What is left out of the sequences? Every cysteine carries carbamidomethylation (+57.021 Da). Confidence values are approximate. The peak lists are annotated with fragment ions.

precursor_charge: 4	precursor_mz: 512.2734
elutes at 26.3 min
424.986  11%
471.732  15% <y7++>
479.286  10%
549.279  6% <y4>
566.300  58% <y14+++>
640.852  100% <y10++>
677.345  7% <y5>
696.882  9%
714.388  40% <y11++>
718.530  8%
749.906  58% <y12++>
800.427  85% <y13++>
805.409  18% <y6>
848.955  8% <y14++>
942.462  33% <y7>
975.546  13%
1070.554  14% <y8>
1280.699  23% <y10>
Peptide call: SVYPTAFPLKHQQKDMR [very high]
Calculated monoisotopic mass: 2045.0517 Da | Precursor mass error: +6.3 ppm | Bond coverage: 10 of 16 | Order not shown by the fragments: S1-Y3, P8-L9, K14-R17

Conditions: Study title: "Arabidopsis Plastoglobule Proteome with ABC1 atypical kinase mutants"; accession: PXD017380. Biological source: Arabidopsis thaliana. Sample conditions: strain: Col-0; time: 2.5 weeks growth; medium: soil, 16 hour photoperiod. The enzyme used for digestion was trypsin. MS instrument: Q Exactive.